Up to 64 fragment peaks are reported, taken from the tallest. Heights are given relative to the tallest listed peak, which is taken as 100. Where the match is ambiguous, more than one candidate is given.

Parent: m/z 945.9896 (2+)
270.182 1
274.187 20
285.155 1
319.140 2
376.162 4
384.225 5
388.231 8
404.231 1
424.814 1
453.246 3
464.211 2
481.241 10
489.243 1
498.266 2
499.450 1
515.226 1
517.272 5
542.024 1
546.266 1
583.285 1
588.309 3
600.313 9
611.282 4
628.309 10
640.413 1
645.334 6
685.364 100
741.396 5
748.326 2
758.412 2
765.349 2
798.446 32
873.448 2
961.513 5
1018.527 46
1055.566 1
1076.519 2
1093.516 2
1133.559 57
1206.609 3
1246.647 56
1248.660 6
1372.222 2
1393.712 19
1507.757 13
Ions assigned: 270.18 b3; 274.19 y2; 285.16 int GIN; 376.16 int NNF; 384.23 b4; 388.23 y3; 481.24 b5-NH3; 489.24 int INNF; 498.27 b5; 517.27 y4; 588.31 y5; 628.31 b6-NH3; 645.33 b6; 685.36 y6; 741.40 b7-NH3; 758.41 b7; 798.45 y7; 873.45 b8; 961.51 y8; 1018.53 y9; 1076.52 b10-NH3; 1133.56 y10; 1206.61 b11; 1246.65 y11; 1393.71 y12; 1507.76 y13
Assignment: VGINNFLDGYLPAENVR
Probability: 99%
Formula: C85H131N23O26 | Calculated monoisotopic mass: 1889.9636 Da | Share of listed intensity explained: 90% | Backbone bonds with an ion: 13 of 16 | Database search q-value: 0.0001 | Source protein: ABC transporter-related RNase L inhibitor (NVIE_017610, A0A060HHF1) | Precursor neutral mass: 1889.965 Da

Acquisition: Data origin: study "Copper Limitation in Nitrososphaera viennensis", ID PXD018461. The sample originates from Nitrososphaera viennensis EN76. Recorded for this sample: strain: EN76; material: cells; treatment: copper limitation (TETA chelator); time: 13 days; extract: TRIzol protein extract. Digestion of the proteins employed trypsin. Spectra were acquired on Q Exactive Plus. Processing: isotope clusters collapsed and converted to charge 1; other peaks left as measured.